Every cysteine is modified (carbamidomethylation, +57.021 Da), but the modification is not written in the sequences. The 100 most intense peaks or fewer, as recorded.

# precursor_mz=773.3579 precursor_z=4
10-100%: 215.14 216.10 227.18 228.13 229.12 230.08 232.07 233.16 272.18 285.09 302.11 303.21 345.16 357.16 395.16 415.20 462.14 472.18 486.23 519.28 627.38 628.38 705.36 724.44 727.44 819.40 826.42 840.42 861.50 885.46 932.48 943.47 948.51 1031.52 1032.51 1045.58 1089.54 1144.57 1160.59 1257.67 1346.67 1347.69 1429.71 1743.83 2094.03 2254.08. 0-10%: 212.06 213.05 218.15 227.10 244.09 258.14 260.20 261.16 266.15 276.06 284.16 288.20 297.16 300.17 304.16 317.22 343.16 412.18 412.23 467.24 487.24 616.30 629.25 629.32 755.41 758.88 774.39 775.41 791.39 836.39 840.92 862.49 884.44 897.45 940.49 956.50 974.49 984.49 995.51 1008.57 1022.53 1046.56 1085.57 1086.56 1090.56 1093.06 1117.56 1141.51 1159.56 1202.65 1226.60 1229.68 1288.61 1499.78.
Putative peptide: DNLSFPVCDWLYSM[+15.9949]FNHSHPPLLER (strong)
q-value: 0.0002
Precursor neutral mass: 3089.402 Da
Marked peaks: 213.05 is b2-NH3 | 230.08 is b2 | 304.16 is y2 | 343.16 is b3 | 412.18 is b4-H2O | 627.38 is y5 | 724.44 is y6 | 861.50 is y7 | 948.51 is y8 | 1085.57 is y9 | 1346.67 is y11 | 1347.69 is y11+i | 1743.83 is y14

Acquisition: Species of origin: Schistosoma mansoni. Conditions of this sample: material: male head; time: adult, 45 days after mouse infection; sex: male. Proteolysis: trypsin.